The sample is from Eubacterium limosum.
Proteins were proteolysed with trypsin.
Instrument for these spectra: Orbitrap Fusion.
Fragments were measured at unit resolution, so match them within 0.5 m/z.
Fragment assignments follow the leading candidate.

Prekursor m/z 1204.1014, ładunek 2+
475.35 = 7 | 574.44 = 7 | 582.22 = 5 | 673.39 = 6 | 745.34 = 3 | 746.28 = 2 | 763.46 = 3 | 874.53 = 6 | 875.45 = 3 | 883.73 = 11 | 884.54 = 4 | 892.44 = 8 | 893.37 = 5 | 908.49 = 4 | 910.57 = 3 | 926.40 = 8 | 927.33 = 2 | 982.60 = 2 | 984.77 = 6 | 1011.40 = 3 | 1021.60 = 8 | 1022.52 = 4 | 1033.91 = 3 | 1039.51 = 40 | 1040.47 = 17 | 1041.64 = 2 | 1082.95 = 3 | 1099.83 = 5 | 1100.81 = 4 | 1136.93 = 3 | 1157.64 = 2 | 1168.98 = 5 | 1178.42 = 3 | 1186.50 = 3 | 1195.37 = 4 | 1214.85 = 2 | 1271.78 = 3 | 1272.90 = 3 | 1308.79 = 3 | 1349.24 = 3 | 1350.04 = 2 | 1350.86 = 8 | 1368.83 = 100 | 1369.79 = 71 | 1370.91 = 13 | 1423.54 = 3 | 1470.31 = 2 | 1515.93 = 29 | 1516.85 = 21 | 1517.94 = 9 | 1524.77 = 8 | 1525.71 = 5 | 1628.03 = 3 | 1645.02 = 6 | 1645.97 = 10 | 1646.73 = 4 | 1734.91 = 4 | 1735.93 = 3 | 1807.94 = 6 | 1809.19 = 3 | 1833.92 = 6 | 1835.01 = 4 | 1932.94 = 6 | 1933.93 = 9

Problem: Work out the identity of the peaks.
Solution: 475.35 (y5) | 574.44 (y6) | 673.39 (y7) | 883.73 (y9) | 984.77 (y10) | 1099.83 (y11) | 1214.85 (y12) | 1271.78 (y13) | 1368.83 (y14) | 1515.93 (y15) | 1645.02 (y16) | 1807.94 (y17) | 763.46 (b6) | 892.44 (b7) | 1039.51 (b8) | 1423.54 (b12) | 1524.77 (b13) | 1734.91 (b15) | 1833.92 (b16) | 1932.94 (b17) | 1350.86 (y14-H2O) | 745.34 (b6-H2O) | 874.53 (b7-H2O) | 1021.60 (b8-H2O) | 884.54 (y9 13C) | 893.37 (b7 13C) | 1040.47 (b8 13C) | 1100.81 (y11 13C) | 1369.79 (y14 13C) | 1516.85 (y15 13C) | 1525.71 (b13 13C) | 1735.93 (b15 13C) | 1835.01 (b16 13C)

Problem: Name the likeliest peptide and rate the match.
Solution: ELLDEYEFPGDDTPIVVGSALK, probability 99%

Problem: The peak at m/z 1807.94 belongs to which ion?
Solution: mz=1807.94; ion=y17; description=the last 17 residues (YEFPGDDTPIVVGSALK), charge 1+

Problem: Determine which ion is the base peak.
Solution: That peak, m/z 1368.83, is y14: the last 14 residues (PGDDTPIVVGSALK), charge 1+.

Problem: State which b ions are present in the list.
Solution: b6, b7, b8, b12, b13, b15, b16 and b17.